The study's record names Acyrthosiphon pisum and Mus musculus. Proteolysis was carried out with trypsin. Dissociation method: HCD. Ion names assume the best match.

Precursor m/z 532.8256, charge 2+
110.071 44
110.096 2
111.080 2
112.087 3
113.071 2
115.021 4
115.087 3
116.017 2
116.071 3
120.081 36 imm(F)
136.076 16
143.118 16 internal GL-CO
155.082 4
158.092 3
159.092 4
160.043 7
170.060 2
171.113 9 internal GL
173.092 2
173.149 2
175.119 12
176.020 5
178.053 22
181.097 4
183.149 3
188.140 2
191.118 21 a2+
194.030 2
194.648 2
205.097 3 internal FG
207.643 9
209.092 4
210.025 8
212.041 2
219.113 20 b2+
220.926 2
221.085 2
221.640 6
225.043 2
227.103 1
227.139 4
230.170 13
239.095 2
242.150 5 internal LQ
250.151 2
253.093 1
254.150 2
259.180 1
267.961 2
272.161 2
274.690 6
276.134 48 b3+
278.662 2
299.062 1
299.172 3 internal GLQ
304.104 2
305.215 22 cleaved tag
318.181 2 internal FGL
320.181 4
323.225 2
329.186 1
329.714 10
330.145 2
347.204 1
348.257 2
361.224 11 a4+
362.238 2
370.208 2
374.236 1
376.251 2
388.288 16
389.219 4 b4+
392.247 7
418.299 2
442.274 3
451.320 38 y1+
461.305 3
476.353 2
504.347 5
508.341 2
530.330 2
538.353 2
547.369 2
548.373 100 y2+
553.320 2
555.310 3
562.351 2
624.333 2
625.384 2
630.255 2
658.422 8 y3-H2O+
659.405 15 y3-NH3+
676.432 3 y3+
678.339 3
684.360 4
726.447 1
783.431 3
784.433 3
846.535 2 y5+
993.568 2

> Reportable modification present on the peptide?
Yes, the peptide bears a TMTpro tag on K7.

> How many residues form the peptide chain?
It has 7 residues.

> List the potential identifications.
AFGLQPK(tmtpro) (confidence 0.90)

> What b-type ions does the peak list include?
b2, b3 and b4.